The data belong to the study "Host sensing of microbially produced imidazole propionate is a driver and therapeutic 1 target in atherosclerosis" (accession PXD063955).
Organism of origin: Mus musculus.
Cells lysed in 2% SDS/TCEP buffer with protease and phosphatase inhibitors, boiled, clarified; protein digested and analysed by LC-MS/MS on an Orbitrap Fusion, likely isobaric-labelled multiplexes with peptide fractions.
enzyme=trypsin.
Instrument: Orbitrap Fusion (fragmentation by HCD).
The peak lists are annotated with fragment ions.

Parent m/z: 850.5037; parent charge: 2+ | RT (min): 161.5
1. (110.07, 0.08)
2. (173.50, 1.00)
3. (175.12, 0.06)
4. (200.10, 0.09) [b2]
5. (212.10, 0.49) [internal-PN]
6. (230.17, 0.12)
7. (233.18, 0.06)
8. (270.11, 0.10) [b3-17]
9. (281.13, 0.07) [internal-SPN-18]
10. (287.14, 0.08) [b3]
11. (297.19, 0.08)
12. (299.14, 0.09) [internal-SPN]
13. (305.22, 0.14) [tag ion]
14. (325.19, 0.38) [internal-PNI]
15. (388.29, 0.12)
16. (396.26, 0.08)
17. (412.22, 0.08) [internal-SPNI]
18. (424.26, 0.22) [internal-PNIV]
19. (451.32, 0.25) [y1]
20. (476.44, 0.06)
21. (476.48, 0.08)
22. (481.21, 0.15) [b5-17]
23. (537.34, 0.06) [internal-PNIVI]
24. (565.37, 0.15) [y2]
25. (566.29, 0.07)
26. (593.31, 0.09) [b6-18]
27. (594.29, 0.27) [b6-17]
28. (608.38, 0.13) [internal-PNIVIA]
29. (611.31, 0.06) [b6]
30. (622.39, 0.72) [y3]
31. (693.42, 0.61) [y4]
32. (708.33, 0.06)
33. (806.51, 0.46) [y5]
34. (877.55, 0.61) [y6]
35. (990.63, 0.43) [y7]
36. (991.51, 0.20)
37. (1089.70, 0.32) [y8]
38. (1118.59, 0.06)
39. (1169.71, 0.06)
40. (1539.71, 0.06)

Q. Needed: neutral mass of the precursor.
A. Mass (neutral) 1698.993 Da, computed as (m/z − 1.00728) × 2.

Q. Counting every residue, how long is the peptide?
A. 14 residues in total.

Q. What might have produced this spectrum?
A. QASPNIVIALAGNK[TMTpro]
Confidence in the match: near certain, 99%

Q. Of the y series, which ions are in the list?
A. y1, y2, y3, y4, y5, y6, y7 and y8.

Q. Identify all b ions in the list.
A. b2, b3 and b6.

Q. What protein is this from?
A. Ras-related protein Rab-5C (Rab5c, P35278), residues 122 to 135.